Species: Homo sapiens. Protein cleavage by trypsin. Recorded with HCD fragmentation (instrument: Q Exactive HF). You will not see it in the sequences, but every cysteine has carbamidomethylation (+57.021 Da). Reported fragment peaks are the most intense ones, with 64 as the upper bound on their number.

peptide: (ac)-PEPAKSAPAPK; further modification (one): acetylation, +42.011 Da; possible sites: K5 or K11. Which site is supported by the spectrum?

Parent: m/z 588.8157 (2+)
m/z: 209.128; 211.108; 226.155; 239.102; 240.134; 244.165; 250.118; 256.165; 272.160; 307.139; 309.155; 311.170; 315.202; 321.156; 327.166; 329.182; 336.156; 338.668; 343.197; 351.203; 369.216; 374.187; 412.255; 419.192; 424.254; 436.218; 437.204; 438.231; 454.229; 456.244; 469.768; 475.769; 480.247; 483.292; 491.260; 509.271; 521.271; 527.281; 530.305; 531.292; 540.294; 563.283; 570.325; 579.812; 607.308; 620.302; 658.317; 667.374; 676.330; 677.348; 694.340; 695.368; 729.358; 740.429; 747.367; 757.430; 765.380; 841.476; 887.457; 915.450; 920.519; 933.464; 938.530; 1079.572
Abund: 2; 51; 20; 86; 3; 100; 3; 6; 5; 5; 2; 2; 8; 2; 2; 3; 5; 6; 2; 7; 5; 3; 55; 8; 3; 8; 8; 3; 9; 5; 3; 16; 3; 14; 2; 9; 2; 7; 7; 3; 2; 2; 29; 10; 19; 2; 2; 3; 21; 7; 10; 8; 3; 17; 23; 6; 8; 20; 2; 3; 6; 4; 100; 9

Ion(s) y2+ at 244.165, y4+ at 412.255 and y6+ at 570.325: match for K5, no match for K11. The position is K5, as in (ac)-PEPAK(ac)SAPAPK.

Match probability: 99%
Identified fragments: 226.16 [y2-H2O+], 240.13 [APA internal], 244.17 [y2+], 311.17 [AK(ac)S-H2O internal], 315.20 [y3+], 327.17 [SAPA internal], 329.18 [AK(ac)S internal], 338.67 [b6-H2O++], 374.19 [b7-H2O++], 412.26 [y4+], 419.19 [b4-H2O+], 437.20 [b4+], 483.29 [y5+], 570.33 [y6+], 579.81 [parent-H2O++], 607.31 [b5+], 676.33 [b6-H2O+], 694.34 [b6+], 740.43 [y7+], 747.37 [b7-H2O+], 765.38 [b7+], 915.45 [b9-H2O+], 933.46 [b9+]